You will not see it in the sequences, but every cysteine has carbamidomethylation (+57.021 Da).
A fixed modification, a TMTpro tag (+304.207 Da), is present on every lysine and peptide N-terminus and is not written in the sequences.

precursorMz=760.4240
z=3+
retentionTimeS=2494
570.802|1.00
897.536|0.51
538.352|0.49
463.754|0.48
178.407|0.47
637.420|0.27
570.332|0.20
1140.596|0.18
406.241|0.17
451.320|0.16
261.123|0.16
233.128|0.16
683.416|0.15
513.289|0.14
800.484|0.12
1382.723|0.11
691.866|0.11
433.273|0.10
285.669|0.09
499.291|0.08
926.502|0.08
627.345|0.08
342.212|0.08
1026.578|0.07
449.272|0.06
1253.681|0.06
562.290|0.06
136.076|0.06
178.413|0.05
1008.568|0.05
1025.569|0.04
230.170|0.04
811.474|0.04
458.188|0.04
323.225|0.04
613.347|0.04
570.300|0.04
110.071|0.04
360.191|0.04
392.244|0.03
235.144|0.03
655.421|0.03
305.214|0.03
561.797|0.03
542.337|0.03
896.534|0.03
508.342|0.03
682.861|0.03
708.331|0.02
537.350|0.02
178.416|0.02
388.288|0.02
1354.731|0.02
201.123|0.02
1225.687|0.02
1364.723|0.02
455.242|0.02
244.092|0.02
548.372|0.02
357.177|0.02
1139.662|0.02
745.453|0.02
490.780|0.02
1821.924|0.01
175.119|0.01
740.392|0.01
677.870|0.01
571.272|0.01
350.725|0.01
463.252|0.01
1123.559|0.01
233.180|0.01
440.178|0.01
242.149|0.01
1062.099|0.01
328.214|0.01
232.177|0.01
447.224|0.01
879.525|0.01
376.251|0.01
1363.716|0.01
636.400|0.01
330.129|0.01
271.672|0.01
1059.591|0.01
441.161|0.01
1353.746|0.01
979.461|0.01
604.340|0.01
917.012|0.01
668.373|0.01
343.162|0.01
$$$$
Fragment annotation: 110.07 immonium H | 136.08 immonium Y | 233.13 int(PY-CO) | 242.15 int(LQ) | 244.09 int(QD) | 261.12 int(PY) | 285.67 b(2)(2+) | 305.21 tag ion | 330.13 int(DVD) | 342.21 b(3)(2+) | 343.16 int(QDV) | 357.18 int(LQD) | 360.19 int(PYV) | 406.24 b(4)(2+) | 433.27 b(1) | 447.22 int(PYVS) | 449.27 y(5)(2+) | 451.32 y(1) | 455.24 b(5)-NH3(2+) | 458.19 int(QDVD) | 463.75 b(5)(2+) | 513.29 b(6)(2+) | 538.35 y(2) | 542.34 a(2) | 561.80 b(7)-H2O(2+) | 562.29 b(7)-NH3(2+) | 570.33 b(2) | 570.80 b(7)(2+) | 627.35 b(8)(2+) | 637.42 y(3) | 655.42 a(3) | 668.37 y(9)-H2O(2+) | 682.86 b(9)-H2O(2+) | 683.42 b(3) | 691.87 b(9)(2+) | 740.39 b(10)(2+) | 800.48 y(4) | 811.47 b(4) | 879.53 y(5)-H2O | 897.54 y(5) | 926.50 b(5) | 1008.57 y(6)-H2O | 1025.57 b(6) | 1026.58 y(6) | 1139.66 y(7) | 1140.60 b(7) | 1225.69 a(8) | 1253.68 b(8) | 1353.75 y(9) | 1354.73 a(9) | 1364.72 b(9)-H2O | 1382.72 b(9)
Call: QHLQDVDIEPYVSK, 99%
PTMs: only the fixed ones; Formula: C90[13C]14H165N21[15N]4O31; Calculated mass: 2278.2454 Da; Precursor error: +2.1 ppm; Share of listed intensity explained: 82%; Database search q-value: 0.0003; Peptide ends: one end was not made by the enzyme; Stretches of unproven order: none

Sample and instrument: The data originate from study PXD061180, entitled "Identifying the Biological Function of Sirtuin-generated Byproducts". Source organism: Homo sapiens. Experimental condition: strain: HCT116; material: cell lysate; extract: soluble fraction after 48-58 °C heat gradient; multiplexed treatments: water control, O-acetyl-ADP-ribose, ADP-ribose, nicotinamide, NAD, AMP (1 mM each). The protease used was trypsin. Fragment spectra were generated by HCD and measured on Orbitrap Fusion Lumos.